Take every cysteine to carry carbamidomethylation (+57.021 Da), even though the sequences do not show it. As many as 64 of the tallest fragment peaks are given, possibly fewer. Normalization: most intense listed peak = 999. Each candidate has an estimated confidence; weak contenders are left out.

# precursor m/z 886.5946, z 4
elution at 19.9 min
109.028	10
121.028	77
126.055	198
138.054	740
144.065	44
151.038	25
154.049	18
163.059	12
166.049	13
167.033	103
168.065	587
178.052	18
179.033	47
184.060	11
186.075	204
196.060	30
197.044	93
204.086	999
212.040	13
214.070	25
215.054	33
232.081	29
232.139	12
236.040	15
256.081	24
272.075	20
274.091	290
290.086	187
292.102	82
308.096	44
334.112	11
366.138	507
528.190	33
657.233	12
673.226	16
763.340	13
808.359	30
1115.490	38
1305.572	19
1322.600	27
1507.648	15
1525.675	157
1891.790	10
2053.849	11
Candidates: unassigned

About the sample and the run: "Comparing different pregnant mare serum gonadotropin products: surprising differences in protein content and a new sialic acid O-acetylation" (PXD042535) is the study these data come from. Sample origin: Equus caballus. Sample details: material: pregnant mare serum gonadotropin product; product: company A. Proteolytic enzyme: trypsin. MS used: Q Exactive.